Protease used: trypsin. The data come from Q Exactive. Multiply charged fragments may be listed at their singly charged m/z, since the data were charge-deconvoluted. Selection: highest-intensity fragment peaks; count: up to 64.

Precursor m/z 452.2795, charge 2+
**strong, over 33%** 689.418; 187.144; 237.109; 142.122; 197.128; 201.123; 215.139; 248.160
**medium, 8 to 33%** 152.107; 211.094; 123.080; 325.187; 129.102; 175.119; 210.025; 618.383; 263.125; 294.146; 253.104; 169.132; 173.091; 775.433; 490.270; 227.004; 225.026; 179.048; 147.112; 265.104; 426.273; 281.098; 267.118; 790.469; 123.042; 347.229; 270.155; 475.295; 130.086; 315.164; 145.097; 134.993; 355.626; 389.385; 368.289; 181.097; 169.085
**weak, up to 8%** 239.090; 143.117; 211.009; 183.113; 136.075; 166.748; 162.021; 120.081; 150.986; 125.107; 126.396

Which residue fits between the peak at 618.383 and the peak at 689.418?
Spacing 71.035 -> alanine (A), residue mass 71.037.

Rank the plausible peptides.
LTAASLVTK (prob. 0.99)

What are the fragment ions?
129.102 y1-H2O, 130.086 y1-NH3, 147.112 y1, 187.144 a2, 197.128 b2-H2O, 215.139 b2, 248.160 y2, 347.229 y3, 618.383 y6, 689.418 y7, 790.469 y8